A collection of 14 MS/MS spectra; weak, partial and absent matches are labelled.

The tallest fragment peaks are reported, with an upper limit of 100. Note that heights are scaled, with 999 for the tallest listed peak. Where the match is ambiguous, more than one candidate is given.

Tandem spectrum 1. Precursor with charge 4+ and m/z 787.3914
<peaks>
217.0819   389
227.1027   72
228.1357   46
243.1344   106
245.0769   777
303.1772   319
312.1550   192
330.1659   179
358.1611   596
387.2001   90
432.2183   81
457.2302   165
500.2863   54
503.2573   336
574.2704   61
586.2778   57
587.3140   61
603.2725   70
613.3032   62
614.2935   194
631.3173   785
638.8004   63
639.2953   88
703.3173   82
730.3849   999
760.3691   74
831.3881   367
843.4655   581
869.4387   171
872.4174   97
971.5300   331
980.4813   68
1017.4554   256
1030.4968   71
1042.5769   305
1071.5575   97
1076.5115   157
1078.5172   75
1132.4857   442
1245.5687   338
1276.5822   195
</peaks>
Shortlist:
#1 DELVEFQEGSRELEAELEAQLVQAEQR with an M+1 precursor, 0.99
Modifications: none | Chemical formula: C133H213N37O51 | Theoretical neutral mass: 3144.5211 Da | Measured neutral mass: 3145.536 Da (M+1 peak)
Fragment matches:
a2	217.0819
int(VQ)	228.1357
int(EL)	243.1344
b2	245.0769
y2	303.1772
a3	330.1659
b3	358.1611
y3	432.2183
b4	457.2302
y4	503.2573
b5	586.2778
y5-H2O	613.3032
y5-NH3	614.2935
y5	631.3173
y6	730.3849
b14^2	831.3881
y7	843.4655
y8	971.5300

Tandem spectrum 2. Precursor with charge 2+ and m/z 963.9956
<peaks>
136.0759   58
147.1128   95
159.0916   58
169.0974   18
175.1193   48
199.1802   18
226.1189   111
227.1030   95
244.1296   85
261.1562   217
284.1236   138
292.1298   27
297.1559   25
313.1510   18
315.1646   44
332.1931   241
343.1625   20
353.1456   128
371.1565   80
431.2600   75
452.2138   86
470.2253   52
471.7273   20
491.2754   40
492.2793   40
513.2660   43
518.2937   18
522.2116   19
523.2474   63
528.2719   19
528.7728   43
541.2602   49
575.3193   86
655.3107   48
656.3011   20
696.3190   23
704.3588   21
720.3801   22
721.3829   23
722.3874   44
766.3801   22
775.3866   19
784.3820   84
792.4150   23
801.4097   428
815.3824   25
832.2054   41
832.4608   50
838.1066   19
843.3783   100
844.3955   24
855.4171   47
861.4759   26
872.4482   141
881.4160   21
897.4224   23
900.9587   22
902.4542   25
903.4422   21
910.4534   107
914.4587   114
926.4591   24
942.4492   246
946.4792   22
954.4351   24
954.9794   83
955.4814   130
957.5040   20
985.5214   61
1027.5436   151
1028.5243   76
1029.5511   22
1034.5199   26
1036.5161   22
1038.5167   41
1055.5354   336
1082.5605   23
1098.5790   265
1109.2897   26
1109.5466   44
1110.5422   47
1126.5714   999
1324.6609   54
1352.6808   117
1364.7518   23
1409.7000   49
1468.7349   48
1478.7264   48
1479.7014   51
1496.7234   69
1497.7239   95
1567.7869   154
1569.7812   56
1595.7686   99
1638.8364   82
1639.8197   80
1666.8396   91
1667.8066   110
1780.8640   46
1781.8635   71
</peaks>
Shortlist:
#1 RFM(diox)QTFVLAPEGSVANK, 0.85
#2 anything else, 0.15
Modifications: dioxidation on M3 | Chemical formula: C85H135N23O26S | Theoretical neutral mass: 1925.9669 Da | Precursor mass error: +5.0 ppm | Measured neutral mass: 1925.977 Da
Fragment matches:
y1	147.1128
int(AP)	169.0974
int(PE)	227.1030
y2-NH3	244.1296
y2	261.1562
int(PEG)	284.1236
y3-NH3	315.1646
y3	332.1931
int(PEGS)	371.1565
y4	431.2600
int(PEGSV)	470.2253
y5	518.2937
b8^2	528.2719
int(PEGSVA)	541.2602
y6	575.3193
b5	696.3190
y7	704.3588
y8-NH3	784.3820
y8	801.4097
a6	815.3824
b6	843.3783
y9-NH3	855.4171
y9	872.4482
a7	914.4587
b7	942.4492
parent-H2O^2	954.9794
parent-NH3^2	955.4814
y10	985.5214
a8	1027.5436
b8-NH3	1038.5167
b8	1055.5354
a9	1098.5790
b9-NH3	1109.5466
b9-NH3 iso1	1110.5422
b9	1126.5714
b11	1352.6808
b12	1409.7000
a13	1468.7349
b13-H2O	1478.7264
b13-NH3	1479.7014
b13	1496.7234
b13 iso1	1497.7239
a15	1638.8364
b15	1666.8396
b16	1780.8640
b16 iso1	1781.8635

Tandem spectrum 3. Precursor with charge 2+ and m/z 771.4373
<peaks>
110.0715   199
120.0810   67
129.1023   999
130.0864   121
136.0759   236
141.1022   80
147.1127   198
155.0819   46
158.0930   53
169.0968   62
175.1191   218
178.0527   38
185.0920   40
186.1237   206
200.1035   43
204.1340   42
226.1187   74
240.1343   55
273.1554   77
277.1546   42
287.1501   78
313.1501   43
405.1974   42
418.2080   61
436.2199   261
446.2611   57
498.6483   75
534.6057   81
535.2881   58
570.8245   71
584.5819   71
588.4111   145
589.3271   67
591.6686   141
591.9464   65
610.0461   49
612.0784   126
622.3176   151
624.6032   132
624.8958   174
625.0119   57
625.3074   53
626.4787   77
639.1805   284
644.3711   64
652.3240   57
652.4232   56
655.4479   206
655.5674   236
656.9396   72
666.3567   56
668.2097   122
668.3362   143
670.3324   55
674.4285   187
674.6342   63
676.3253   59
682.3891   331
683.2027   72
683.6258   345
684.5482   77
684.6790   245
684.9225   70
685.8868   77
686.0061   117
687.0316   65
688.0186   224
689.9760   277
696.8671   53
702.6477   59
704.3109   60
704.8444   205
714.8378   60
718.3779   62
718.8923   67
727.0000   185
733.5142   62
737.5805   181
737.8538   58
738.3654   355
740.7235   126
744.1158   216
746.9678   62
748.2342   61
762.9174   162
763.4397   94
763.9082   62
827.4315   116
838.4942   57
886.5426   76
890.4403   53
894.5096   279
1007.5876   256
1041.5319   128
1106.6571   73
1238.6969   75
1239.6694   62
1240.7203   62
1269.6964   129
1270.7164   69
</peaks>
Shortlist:
#1 SGKYVLGYK(cam)QTLK, 0.70
#2 anything else, 0.30
Measured neutral mass: 1540.860 Da
Fragment matches:
y1-H2O	129.1023
y1-NH3	130.0864
imm Y	136.0759
y1	147.1127
b3	273.1554
b4-H2O	418.2080
b4	436.2199
b5	535.2881
parent-NH3^2	762.9174
y7	894.5096
y8	1007.5876
y9	1106.6571

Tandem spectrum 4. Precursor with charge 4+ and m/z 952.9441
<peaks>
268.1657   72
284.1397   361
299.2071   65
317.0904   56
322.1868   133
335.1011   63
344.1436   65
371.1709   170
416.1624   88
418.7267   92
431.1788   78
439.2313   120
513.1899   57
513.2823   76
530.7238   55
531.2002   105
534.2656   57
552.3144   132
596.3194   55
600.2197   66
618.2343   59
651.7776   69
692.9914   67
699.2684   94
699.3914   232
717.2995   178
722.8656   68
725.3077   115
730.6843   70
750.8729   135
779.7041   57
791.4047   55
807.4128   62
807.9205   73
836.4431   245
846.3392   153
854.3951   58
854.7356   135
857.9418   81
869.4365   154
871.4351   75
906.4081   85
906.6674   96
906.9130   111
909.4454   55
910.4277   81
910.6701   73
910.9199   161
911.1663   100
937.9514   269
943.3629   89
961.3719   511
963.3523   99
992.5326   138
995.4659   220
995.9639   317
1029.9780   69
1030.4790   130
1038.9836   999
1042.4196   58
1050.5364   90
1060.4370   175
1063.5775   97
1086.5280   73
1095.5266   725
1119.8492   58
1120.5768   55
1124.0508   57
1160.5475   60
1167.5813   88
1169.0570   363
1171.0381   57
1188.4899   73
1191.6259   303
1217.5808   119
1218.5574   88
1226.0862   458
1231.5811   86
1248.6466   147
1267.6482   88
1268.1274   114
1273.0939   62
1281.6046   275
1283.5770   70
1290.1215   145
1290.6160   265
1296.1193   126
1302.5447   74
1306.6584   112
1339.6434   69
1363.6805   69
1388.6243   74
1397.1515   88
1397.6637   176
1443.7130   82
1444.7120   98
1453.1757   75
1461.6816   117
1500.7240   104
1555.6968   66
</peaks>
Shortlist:
#1 GLPWSC(cam)SVEDVQNFLSDC(cam)TIH(cam)DGAAGVHFIYTR, 0.50
#2 GLPWSC(cam)SVEDVQNFLSDC(cam)TIHD(cam)GAAGVHFIYTR, 0.20
#3 anything else, 0.30
Localization is not certain.
Measured neutral mass: 3807.747 Da
Fragment matches (first sequence):
b3	268.1657
int(PW)	284.1397
int(SC(cam)S-H2O)	317.0904
int(SC(cam)S)	335.1011
int(VED)	344.1436
int(PWS)	371.1709
y6^2	418.7267
int(SVED)	431.1788
y3	439.2313
int(PWSC(cam))	531.2002
y4	552.3144
y11^2	596.3194
int(PWSC(cam)S)	618.2343
y18^3	692.9914
y5	699.3914
int(PWSC(cam)SV)	717.2995
y19^3	730.6843
y13^2	750.8729
y20^3	779.7041
y14^2	807.4128
y14^2 iso1	807.9205
y6	836.4431
y15^2	857.9418
y16^2	937.9514
y8	992.5326
y17^2	995.4659
y17^2 iso1	995.9639
y18-H2O^2	1029.9780
y18-NH3^2	1030.4790
y18^2	1038.9836
y9	1063.5775
y19-H2O^2	1086.5280
y19^2	1095.5266
y20-NH3^2	1160.5475
y20^2	1169.0570
y11	1191.6259
y21-NH3^2	1217.5808
y21^2	1226.0862
y22-NH3^2	1281.6046
y22^2	1290.1215
y22^2 iso1	1290.6160
y12	1306.6584
y23^2	1339.6434
y24^2	1397.1515
y24^2 iso1	1397.6637
y25-NH3^2	1453.1757
y25^2	1461.6816
y13	1500.7240
b28^2	1555.6968

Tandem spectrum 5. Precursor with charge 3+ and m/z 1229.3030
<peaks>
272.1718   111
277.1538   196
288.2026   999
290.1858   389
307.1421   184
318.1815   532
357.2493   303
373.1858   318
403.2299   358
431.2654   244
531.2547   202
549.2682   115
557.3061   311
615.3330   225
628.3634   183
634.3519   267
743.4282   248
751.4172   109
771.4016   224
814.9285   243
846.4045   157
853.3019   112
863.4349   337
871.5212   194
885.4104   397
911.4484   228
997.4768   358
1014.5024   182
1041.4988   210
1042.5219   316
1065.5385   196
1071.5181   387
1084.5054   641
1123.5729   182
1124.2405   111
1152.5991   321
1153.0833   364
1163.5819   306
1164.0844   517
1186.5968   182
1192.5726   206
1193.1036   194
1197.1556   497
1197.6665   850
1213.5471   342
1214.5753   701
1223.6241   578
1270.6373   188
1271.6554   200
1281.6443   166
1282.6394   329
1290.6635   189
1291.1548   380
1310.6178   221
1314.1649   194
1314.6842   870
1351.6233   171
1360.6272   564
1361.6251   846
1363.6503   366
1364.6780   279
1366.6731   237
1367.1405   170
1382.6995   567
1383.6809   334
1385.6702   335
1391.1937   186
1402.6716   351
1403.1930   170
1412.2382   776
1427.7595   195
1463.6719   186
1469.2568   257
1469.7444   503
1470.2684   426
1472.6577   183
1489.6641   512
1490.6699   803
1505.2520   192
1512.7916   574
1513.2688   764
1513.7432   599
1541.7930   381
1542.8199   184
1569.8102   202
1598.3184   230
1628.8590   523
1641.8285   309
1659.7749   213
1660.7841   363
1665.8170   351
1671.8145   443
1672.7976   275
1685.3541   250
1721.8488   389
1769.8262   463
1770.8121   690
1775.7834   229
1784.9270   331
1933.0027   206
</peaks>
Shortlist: no reliable match
Measured neutral mass: 3684.887 Da

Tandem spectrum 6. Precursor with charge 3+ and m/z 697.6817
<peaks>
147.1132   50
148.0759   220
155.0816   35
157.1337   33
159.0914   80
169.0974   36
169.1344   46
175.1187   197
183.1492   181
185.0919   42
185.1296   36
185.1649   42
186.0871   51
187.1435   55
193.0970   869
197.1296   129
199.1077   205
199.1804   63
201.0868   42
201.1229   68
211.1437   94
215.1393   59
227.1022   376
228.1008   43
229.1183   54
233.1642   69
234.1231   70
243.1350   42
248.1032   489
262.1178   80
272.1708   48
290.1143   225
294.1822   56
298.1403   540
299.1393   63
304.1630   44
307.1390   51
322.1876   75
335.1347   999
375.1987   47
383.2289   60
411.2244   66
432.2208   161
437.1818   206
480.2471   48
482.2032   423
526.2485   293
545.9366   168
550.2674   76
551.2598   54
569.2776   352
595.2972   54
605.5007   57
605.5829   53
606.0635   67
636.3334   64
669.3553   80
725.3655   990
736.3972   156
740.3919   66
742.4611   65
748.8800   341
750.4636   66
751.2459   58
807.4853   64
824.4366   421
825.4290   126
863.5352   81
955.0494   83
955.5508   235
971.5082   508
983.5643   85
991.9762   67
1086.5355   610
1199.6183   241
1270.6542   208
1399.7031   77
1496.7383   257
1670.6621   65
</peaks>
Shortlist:
#1 (cam)-YNFLPEALDFVGVHQER, 0.75
#2 anything else, 0.25
Measured neutral mass: 2090.023 Da
Fragment matches:
int(AL-CO)	157.1337
y1	175.1187
int(LP-CO)	183.1492
int(AL)	185.1296
a1	193.0970
int(PE-CO)	199.1077
int(EA)	201.0868
int(LD-CO)	201.1229
int(LP)	211.1437
int(PE)	227.1022
int(LD)	229.1183
int(NF-CO)	234.1231
int(NF)	262.1178
int(PEA)	298.1403
y2	304.1630
a2	307.1390
b2	335.1347
int(LPEA)	411.2244
y3	432.2208
b3	482.2032
int(PEALD)	526.2485
y4	569.2776
y6	725.3655
y13^2	748.8800
y7	824.4366
y8	971.5082
y9	1086.5355
y10	1199.6183
y11	1270.6542
y12	1399.7031
y13	1496.7383

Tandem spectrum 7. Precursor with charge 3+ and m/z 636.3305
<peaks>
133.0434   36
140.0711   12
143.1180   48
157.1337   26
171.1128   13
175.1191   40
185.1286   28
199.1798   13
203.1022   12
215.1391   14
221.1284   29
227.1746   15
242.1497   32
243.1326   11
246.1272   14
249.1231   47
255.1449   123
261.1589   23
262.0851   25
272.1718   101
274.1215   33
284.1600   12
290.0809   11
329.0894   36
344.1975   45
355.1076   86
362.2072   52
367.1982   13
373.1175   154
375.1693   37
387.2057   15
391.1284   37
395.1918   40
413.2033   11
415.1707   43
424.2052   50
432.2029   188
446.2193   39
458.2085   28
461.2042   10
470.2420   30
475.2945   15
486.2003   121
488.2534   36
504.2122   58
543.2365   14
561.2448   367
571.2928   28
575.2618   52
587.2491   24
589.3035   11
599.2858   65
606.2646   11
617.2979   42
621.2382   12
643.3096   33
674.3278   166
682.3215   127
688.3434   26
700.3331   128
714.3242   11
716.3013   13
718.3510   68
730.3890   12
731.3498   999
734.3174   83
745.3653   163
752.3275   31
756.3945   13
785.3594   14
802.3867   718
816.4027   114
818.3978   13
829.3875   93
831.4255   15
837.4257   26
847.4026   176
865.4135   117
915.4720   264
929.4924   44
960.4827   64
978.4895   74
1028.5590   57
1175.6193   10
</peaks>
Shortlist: unassigned
Measured neutral mass: 1905.970 Da

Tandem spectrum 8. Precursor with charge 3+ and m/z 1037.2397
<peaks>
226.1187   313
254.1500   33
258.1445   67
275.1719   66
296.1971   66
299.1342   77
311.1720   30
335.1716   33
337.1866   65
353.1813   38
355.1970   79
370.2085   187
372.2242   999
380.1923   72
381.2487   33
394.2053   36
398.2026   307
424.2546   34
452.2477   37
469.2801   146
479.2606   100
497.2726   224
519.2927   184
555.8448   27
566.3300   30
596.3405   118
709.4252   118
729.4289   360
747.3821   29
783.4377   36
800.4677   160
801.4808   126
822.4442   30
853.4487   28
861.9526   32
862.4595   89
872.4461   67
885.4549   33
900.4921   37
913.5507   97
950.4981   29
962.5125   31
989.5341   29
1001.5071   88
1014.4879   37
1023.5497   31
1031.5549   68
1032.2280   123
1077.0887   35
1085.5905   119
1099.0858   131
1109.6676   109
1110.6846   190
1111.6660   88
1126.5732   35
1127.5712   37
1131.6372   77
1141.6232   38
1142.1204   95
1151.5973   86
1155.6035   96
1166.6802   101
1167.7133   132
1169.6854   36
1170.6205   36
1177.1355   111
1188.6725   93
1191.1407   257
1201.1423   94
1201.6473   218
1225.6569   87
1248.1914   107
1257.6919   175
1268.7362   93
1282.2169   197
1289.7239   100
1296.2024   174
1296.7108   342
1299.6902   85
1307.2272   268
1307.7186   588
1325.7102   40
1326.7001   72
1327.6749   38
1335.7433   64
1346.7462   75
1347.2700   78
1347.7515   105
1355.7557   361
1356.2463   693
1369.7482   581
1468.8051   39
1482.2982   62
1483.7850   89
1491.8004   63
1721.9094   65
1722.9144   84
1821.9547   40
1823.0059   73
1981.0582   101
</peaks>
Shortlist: none found
Measured neutral mass: 3108.697 Da

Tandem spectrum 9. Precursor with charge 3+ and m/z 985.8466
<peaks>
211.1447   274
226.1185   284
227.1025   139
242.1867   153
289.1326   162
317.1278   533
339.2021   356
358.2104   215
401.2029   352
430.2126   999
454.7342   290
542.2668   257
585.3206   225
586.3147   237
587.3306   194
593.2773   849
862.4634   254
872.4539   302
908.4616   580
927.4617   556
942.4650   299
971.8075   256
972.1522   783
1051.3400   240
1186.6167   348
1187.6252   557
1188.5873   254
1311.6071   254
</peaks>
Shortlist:
#1 (cam)-VC(cam)LYPAVSAVYGNTEVTLVYLGKPLDG, 0.40
#2 anything else, 0.60
Measured neutral mass: 2954.518 Da
Fragment matches:
a2	289.1326
b2	317.1278
y4	401.2029
b3	430.2126
y6	586.3147
b4	593.2773
y8	862.4634

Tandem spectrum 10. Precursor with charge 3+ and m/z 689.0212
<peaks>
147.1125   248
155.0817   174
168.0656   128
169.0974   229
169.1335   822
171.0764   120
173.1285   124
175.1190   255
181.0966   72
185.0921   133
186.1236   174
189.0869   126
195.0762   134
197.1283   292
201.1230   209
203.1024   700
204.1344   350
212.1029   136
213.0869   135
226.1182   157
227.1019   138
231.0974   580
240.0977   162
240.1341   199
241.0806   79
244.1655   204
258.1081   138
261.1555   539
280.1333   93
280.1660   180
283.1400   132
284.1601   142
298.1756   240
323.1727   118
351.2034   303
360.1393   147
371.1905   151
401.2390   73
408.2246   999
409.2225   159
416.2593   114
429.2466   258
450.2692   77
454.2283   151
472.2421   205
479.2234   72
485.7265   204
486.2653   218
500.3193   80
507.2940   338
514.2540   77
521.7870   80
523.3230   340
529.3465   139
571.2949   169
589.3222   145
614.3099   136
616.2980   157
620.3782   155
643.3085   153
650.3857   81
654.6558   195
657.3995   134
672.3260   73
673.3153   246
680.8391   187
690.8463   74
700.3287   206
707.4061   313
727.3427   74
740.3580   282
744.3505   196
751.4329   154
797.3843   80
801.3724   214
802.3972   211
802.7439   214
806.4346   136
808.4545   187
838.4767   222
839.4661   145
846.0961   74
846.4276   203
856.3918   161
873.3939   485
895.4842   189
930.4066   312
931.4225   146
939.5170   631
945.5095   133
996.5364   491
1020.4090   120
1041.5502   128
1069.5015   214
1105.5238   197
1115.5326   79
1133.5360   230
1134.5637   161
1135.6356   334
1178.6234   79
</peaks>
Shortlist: not identified
Measured neutral mass: 2064.042 Da

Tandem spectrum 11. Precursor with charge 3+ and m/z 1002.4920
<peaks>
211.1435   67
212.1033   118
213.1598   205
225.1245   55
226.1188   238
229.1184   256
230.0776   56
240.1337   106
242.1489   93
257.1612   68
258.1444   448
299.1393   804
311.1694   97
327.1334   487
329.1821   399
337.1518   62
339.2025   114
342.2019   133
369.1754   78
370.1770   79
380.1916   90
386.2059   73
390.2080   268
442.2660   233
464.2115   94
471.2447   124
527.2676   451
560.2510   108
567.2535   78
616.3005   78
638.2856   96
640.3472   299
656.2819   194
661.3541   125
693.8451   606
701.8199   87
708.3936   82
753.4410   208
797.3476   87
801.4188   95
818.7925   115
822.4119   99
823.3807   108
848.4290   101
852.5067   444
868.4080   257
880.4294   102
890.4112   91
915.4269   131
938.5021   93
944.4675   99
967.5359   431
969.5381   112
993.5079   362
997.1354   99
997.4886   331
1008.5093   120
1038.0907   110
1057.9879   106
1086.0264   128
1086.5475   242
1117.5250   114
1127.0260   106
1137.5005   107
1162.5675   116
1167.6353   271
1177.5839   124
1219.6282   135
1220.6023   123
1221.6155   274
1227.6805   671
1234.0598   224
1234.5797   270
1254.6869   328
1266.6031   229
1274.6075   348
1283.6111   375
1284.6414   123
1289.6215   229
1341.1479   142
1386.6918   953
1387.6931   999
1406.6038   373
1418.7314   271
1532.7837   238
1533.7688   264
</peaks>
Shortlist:
#1 YYIQNGIQSFMQN(deam)YSSIDVLLHQSR, 0.65
#2 YYIQN(deam)GIQSFMQNYSSIDVLLHQSR, 0.05
#3 anything else, 0.30
Localization is not certain.
Measured neutral mass: 3004.454 Da
Fragment matches (first sequence):
a2	299.1393
int(IQS-H2O)	311.1694
b2	327.1334
int(IQS)	329.1821
int(GIQS)	386.2059
y3	390.2080
y4	527.2676
y5	640.3472
y6	753.4410
y14-NH3^2	822.4119
y7	852.5067
y8	967.5359
y20^2	1162.5675
y10	1167.6353
y11	1254.6869
y22-H2O^2	1274.6075
y22^2	1283.6111
y13	1532.7837

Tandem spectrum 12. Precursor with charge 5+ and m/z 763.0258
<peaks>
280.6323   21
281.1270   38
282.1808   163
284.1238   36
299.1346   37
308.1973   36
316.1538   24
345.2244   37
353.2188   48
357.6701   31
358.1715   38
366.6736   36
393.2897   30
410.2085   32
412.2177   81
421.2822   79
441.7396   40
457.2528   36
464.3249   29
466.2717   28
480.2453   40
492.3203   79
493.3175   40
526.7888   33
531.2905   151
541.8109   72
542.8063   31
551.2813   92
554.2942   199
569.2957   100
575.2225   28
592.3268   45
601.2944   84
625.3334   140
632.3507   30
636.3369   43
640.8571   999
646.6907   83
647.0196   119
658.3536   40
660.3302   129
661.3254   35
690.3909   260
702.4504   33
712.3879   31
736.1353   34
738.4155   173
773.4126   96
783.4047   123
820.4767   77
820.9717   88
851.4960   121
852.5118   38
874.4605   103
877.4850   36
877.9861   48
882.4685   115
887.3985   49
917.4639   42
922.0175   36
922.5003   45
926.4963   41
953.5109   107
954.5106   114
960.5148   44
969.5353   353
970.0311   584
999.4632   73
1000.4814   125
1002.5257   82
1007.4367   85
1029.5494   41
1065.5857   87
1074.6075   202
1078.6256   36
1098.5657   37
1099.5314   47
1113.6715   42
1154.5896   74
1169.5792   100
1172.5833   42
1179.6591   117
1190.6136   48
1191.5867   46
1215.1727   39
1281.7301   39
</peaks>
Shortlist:
#1 SEPALAPADFVAPLAPLPIPSNLFVPTPVSSVRPQGR with an M+3 precursor, 0.90
Modifications: none | Chemical formula: C176H279N45O49 | Theoretical neutral mass: 3807.0723 Da | Measured neutral mass: 3810.093 Da (M+3 peak)
Fragment matches:
int(PSN-H2O)	281.1270
int(PAL)	282.1808
int(PAD)	284.1238
int(PSN)	299.1346
int(PLP)	308.1973
int(PALA)	353.2188
int(IPSN)	412.2177
int(PLPI)	421.2822
y4	457.2528
b5-H2O	480.2453
int(PLAPL)	492.3203
y10^2	541.8109
b6-H2O	551.2813
b6	569.2957
y11^2	592.3268
int(PADFVA)	601.2944
y12-NH3^2	632.3507
y12^2	640.8571
y18^3	646.6907
y18^3 iso1	647.0196
int(PSNLFV)	658.3536
y13^2	690.3909
y15^2	820.4767
y15^2 iso1	820.9717
y16^2	877.4850
y16^2 iso1	877.9861
y18-H2O^2	960.5148
y18^2	969.5353
y18^2 iso1	970.0311
b10	999.4632
y10-NH3	1065.5857
y20^2	1074.6075
b11	1098.5657
b12	1169.5792
y22^2	1179.6591
y23^2	1215.1727

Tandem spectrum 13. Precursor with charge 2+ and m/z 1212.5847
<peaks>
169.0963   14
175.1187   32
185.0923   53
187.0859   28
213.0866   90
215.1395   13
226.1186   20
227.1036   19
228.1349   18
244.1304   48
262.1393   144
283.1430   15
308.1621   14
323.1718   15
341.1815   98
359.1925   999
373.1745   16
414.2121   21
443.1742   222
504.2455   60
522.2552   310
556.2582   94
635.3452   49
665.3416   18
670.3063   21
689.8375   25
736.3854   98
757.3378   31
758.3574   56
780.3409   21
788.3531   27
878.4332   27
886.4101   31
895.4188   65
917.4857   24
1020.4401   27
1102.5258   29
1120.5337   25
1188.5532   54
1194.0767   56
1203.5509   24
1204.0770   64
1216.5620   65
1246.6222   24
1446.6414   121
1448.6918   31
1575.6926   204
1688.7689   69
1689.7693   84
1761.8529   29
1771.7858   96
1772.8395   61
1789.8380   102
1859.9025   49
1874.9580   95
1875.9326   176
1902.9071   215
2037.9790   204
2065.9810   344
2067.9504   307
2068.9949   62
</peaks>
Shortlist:
#1 C(pyrocam)IWLNSQFREEEITLYPDK, 0.70
#2 anything else, 0.30
Measured neutral mass: 2423.155 Da
Fragment matches:
int(PD-CO)	185.0923
int(PD)	213.0866
int(IT)	215.1395
int(LN)	228.1349
y2-H2O	244.1304
y2	262.1393
y3-H2O	341.1815
y3	359.1925
int(WLN)	414.2121
b3	443.1742
y4-H2O	504.2455
y4	522.2552
b4	556.2582
y5	635.3452
b5	670.3063
y6	736.3854
b6	757.3378
b12^2	788.3531
b14-H2O^2	886.4101
b14^2	895.4188
b9	1188.5532
parent-NH3^2	1204.0770
b11	1446.6414
b12	1575.6926
b13	1688.7689
b13 iso1	1689.7693
b14-H2O	1771.7858
b14	1789.8380
b15	1902.9071
a16	2037.9790
b16	2065.9810

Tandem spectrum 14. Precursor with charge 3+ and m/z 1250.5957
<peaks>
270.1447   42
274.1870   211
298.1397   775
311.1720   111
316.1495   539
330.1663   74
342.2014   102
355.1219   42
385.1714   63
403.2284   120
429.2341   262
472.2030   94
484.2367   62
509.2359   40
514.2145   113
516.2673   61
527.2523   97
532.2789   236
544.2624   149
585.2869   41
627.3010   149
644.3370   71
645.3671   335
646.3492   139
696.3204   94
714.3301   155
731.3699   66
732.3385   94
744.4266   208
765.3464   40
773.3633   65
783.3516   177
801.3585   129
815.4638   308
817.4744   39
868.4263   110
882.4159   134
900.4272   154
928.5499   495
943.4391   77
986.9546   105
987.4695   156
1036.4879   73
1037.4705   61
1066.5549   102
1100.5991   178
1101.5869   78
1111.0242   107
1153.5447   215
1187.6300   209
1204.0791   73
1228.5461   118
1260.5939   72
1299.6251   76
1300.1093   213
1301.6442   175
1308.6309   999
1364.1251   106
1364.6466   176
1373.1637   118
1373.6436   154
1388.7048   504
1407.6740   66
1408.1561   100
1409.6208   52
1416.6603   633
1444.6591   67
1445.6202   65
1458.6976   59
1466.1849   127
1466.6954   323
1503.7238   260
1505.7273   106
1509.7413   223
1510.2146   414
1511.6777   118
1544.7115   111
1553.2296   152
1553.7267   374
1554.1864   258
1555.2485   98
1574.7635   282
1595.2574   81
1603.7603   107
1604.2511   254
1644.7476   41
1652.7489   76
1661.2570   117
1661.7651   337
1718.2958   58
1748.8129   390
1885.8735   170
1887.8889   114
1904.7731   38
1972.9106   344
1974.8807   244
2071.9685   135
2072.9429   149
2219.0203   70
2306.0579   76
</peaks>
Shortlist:
#1 DSLLDTSSVSEPNVSFVSHC(pam)ADSNSGDIAVIEEVR, 0.75
#2 anything else, 0.25
Measured neutral mass: 3748.765 Da
Fragment matches:
y2	274.1870
b3-H2O	298.1397
int(PNV)	311.1720
b3	316.1495
int(LDT)	330.1663
int(LLD)	342.2014
y3	403.2284
b4	429.2341
a5	516.2673
y4	532.2789
b5	544.2624
b6-H2O	627.3010
int(PNVSFV)	644.3370
y5	645.3671
b7-H2O	714.3301
b7	732.3385
y6	744.4266
b8-H2O	801.3585
y7	815.4638
b9-H2O	900.4272
y8	928.5499
y17^2	943.4391
y18^2	986.9546
b10-H2O	987.4695
y19^2	1036.4879
y10	1100.5991
y21^2	1153.5447
y11	1187.6300
y24-H2O^2	1299.6251
y24-NH3^2	1300.1093
y12	1301.6442
y24^2	1308.6309
y25-H2O^2	1364.1251
y25-NH3^2	1364.6466
y25^2	1373.1637
y13	1388.7048
y26-H2O^2	1407.6740
y26-NH3^2	1408.1561
y26^2	1416.6603
b14	1444.6591
y27^2	1466.1849
y27^2 iso1	1466.6954
y14	1503.7238
b30-NH3^2	1544.7115
b30^2	1553.2296
b30^2 iso1	1553.7267
y15	1574.7635
y30-NH3^2	1595.2574
y30^2	1603.7603
y30^2 iso1	1604.2511
y31-NH3^2	1652.7489
y31^2	1661.2570
b16-NH3	1661.7651
y16	1748.8129
y17	1885.8735
y18	1972.9106
y19	2071.9685
y20	2219.0203
y21	2306.0579

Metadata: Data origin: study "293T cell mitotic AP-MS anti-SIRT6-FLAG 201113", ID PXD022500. The sample originates from Homo sapiens. Conditions of this sample: strain: HEK293T; material: cells; treatment: paclitaxel (mitotic arrest); time: mitosis; medium: DMEM with 10% fetal bovine serum; extract: anti-FLAG immunoprecipitation, in-gel digest. Proteins were digested with trypsin. Fragmentation was carried out by HCD, with Q Exactive HF as the instrument.